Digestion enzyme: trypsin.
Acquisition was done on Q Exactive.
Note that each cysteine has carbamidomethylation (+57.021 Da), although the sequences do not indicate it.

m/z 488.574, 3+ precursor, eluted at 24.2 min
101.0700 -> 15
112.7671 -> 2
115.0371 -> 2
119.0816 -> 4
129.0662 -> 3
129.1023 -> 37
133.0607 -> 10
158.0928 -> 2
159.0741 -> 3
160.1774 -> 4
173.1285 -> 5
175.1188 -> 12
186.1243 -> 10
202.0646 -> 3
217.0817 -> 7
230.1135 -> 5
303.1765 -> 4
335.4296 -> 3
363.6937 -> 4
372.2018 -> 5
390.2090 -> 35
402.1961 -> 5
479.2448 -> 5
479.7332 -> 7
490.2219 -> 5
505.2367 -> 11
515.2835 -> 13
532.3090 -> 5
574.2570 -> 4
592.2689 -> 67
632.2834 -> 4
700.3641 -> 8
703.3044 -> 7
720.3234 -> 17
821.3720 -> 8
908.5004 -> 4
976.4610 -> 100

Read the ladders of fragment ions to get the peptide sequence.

Since the precursor at m/z 488.574 has charge 3+, its neutral mass is 1462.700 Da.

Start at 19.018 (water plus a proton) and follow the y series from the C-terminus:
y1 175.1188: +156.1010 = R
y2 303.1765: +128.0577 = Q
y3 390.2090: +87.0325 = S
y4 505.2367: +115.0277 = D
y5 592.2689: +87.0322 = S
y6 720.3234: +128.0545 = Q
y7 821.3720: +101.0486 = T
Last y -> MH+ (whole peptide): 642.34 = a stretch that the mass alone does not identify

b-ion series, N-terminus onward, starting at 1.007 (a proton):
b2 186.1243: +185.1170 = possibly G + K (order not shown)
b4 402.1961: +216.0718 = possibly D + T, or E + S (order not shown)
b5 515.2835: +113.0874 = L/I

From b 515.2835, y 821.3720 and the neutral mass: 128.06 = Q

From these steps alone: <185.1170><216.0718>LQTQSDSQR. Read L as L or I.

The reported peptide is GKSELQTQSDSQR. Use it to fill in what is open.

GK weighs 185.116, for the gap of 185.1170.
SE weighs 216.075, for the gap of 216.0718.
Its calculated mass is 1462.701 Da, and the precursor gives 1462.700.

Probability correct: 99%
Peak annotations: immonium Q = 101.0700; y1-NH3 = 158.0928; y1 = 175.1188; b2 = 186.1243; int. SE = 217.0817; int. QT = 230.1135; y2 = 303.1765; b7-H2O++ = 363.6937; y3-H2O = 372.2018; y3 = 390.2090; b4 = 402.1961; y4 = 505.2367; b5 = 515.2835; y5-H2O = 574.2570; y5 = 592.2689; y6-NH3 = 703.3044; y6 = 720.3234; y7 = 821.3720